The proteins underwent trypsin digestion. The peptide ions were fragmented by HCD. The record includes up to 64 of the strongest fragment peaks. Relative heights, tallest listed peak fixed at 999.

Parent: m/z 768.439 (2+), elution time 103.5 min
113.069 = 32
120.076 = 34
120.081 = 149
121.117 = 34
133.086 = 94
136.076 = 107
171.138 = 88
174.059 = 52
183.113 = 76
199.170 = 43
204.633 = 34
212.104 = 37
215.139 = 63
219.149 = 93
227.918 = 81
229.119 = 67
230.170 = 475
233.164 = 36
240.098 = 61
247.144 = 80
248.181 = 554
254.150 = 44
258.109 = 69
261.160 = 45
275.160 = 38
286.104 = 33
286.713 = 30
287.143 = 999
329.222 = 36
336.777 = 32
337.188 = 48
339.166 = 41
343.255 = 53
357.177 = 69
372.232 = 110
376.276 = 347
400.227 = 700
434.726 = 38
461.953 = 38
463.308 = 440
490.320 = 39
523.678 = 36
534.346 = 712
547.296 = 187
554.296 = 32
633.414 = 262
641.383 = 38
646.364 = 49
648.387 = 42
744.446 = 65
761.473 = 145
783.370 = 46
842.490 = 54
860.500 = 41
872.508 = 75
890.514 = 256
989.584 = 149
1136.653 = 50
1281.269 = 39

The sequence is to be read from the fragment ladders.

A neutral mass of 1534.863 Da follows from the precursor at m/z 768.439 with charge 2+.

Reading the y ions from the C-terminus, with water plus a proton (19.018) as the start:
y1 376.276: +357.258 = K(+229.16)
y2 463.308: +87.032 = S
y3 534.346: +71.038 = A
y4 633.414: +99.068 = V
y5 761.473: +128.059 = Q
y6 890.514: +129.041 = E
y7 989.584: +99.070 = V
y8 1136.653: +147.069 = F
Final y -> MH+: 399.22 = a gap that this step does not resolve

b ladder, read from the N-terminal end, beginning with a proton (1.007):
b1 174.059: +173.052 = M with the terminal +42.01
b2 287.143: +113.084 = L/I
b3 400.227: +113.084 = L/I
b4 547.296: +147.069 = F
b5 646.364: +99.068 = V

Matched to [Acetyl]-MLLFVEQVASK[TMT6plex], 1534.863 Da calc. Caveat: nothing in these steps tells L from I.

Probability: 99%
Peak annotations: 120.081 = Imm-F, 174.059 = b1, 219.149 = internal FV-CO, 229.119 = internal VE, 230.170 = cleaved tag, 233.164 = internal LF-CO, 240.098 = internal EQ-H2O, 247.144 = internal FV, 258.109 = internal EQ, 261.160 = internal LF, 287.143 = b2, 339.166 = internal VEQ-H2O, 357.177 = internal VEQ, 372.232 = a3, 376.276 = y1, 400.227 = b3, 463.308 = y2, 534.346 = y3, 547.296 = b4, 633.414 = y4, 646.364 = b5, 744.446 = y5-NH3, 761.473 = y5, 872.508 = y6-H2O, 890.514 = y6, 989.584 = y7, 1136.653 = y8